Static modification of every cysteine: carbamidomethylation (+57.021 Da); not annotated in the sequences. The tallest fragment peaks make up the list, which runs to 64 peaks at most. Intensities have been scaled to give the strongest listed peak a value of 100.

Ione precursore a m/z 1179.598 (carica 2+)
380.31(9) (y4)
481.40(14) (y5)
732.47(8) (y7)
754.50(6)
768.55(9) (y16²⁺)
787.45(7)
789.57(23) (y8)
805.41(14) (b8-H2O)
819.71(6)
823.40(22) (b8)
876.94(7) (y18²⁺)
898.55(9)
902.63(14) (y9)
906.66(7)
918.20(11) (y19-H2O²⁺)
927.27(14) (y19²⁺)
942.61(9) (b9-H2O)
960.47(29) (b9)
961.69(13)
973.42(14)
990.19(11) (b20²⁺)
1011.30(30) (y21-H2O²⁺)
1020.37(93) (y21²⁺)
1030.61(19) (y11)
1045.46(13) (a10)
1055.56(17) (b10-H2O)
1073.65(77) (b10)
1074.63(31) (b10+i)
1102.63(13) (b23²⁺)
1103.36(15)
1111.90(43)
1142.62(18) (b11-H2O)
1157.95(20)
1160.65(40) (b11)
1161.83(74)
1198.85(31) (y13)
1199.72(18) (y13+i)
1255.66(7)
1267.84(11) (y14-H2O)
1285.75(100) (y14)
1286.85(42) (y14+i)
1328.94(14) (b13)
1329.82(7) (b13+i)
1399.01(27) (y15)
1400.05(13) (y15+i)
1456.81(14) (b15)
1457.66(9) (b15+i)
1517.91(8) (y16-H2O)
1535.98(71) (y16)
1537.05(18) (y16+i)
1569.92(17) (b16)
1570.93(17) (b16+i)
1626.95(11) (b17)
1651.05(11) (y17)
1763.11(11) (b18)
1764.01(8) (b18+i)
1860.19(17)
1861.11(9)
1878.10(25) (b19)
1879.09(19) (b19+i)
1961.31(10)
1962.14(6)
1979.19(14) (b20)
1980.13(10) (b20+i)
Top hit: FGDSVTTDHISPAGAIGK[+8.0142]DTPAGK[+8.0142]
Match confidence: confident, 99%
Elemental formula: C89[13C]12H160N24[15N]4O36; Backbone bonds with an ion: 16 of 23; Protein match: Aconitate hydratase A (acnA, P63433); Organism: Staphylococcus aureus; Neutral mass: 2357.181 Da

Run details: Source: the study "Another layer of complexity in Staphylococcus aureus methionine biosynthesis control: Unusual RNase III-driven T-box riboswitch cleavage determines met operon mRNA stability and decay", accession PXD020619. The analysed material came from Staphylococcus aureus subsp. aureus str. Newman. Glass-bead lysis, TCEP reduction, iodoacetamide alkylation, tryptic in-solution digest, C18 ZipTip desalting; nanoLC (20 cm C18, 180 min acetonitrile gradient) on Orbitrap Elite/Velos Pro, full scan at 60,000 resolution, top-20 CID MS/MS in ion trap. Recorded for this sample: strain: Newman; material: cells; medium: chemically defined medium without methionine; treatment: methionine addition after methionine deprivation; dose: 10 mM methionine. The protein sample was treated with trypsin for digestion. Fragment masses are of low resolution, good to about 0.5 m/z.